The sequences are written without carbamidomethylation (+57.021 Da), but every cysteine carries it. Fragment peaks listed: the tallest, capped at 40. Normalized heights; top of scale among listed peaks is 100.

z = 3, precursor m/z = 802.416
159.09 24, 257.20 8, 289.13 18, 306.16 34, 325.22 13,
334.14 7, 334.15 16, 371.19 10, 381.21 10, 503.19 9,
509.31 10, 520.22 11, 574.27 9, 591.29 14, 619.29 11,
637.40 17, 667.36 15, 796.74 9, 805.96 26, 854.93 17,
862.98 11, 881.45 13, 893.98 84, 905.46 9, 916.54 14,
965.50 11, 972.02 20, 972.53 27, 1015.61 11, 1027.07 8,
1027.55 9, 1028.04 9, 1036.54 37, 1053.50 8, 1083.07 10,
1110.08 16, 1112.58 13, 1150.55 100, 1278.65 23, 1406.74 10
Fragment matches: 667.36 [y5] | 881.45 [y7] | 1053.50 [y9] | 1150.55 [y10] | 1278.65 [y11] | 1406.74 [y12] | 893.98 [y16^2] | 972.02 [y18^2] | 1036.54 [y19^2] | 1110.08 [y20^2] | 334.15 [b2] | 520.22 [b4] | 619.29 [b5] | 306.16 [a2] | 591.29 [a5] | 796.74 [prec-NH3^3] | 257.20 [int(KK)] | 325.22 [int(PVK)] | 334.14 [int(FEG)] | 381.21 [int(VPSP)] | 509.31 [int(PSPVK)] | 637.40 [int(PSPVKK)] | 159.09 [imm W] | 972.53 [y18^2 M+1]
Best hit: WFEGVPSPVKKPGDVDMTIFR
Probability correct: 99%
PTMs: none; Elemental formula: C112H169N27O30S; Intensity explained: 73%; Observed mass: 2404.226 Da

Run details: Proteins were digested with trypsin. Fragmentation type: HCD.